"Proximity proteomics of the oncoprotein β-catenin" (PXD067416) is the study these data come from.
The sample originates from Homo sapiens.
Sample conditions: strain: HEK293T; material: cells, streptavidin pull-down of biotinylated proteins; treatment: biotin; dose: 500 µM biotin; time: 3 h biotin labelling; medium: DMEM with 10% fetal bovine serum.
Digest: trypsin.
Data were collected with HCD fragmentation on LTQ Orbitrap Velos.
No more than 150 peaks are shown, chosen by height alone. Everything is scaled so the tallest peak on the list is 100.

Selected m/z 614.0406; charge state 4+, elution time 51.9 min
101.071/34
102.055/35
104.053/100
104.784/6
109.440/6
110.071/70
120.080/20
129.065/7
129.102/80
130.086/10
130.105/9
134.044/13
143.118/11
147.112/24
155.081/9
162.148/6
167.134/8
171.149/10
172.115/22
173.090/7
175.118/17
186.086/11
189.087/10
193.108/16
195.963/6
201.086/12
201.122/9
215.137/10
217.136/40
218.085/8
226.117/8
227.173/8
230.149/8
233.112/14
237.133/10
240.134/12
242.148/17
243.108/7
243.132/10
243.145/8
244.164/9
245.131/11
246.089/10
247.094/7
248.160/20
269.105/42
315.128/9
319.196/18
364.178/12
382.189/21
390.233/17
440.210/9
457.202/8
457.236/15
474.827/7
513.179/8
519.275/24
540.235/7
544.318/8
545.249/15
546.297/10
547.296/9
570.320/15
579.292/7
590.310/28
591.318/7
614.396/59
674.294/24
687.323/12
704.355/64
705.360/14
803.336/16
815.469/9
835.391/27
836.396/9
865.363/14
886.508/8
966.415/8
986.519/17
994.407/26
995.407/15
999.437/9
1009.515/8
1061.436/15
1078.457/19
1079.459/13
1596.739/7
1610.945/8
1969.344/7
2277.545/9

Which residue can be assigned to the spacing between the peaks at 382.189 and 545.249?
The residue matching the gap of 163.060 is tyrosine (Y), residue mass 163.063.

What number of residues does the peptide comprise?
Peptide length = 23 residues.

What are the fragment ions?
m/z 147.112: y1 +K
m/z 248.160: y2 +T
m/z 319.196: y3 +A
m/z 390.233: y4 +A
m/z 519.275: y5 +E
m/z 590.310: y6 +A
m/z 704.355: y7 +N
m/z 835.391: y8 +M
m/z 269.105: b2 +HM
m/z 382.189: b3 +I
m/z 545.249: b4 +Y
m/z 674.294: b5 +E
m/z 803.336: b6 +E
m/z 1061.436: b9 +SGN
m/z 129.102: y1-H2O
m/z 130.086: y1-NH3
m/z 230.149: y2-H2O
m/z 687.323: y7-NH3
m/z 364.178: b3-H2O
m/z 101.071: internal AG-CO
m/z 129.065: internal AG
m/z 155.081: internal TA-H2O
m/z 173.090: internal TA
m/z 186.086: internal NA
m/z 189.087: internal ST
m/z 201.086: internal AE
m/z 217.136: internal MI-CO
m/z 242.148: internal AGI
m/z 243.145: internal NK
m/z 245.131: internal MI
m/z 246.089: internal MN
m/z 315.128: internal NAE
m/z 102.055: E immonium
m/z 104.053: M immonium
m/z 110.071: H immonium
m/z 130.105: y1-H2O isotope
m/z 591.318: y6 isotope
m/z 705.360: y7 isotope
m/z 836.396: y8 isotope

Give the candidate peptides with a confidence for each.
HMIYEESGNKSTAGIMNAEAATK
Chance of being right: 99%
Lower-ranked matches: none

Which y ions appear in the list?
y1, y2, y3, y4, y5, y6, y7 and y8.

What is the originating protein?
MAP7 domain-containing protein 3 (MAP7D3, Q8IWC1), residues 579 to 601.

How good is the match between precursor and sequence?
The theoretical m/z is 614.0413, which gives an error of -1.2 ppm.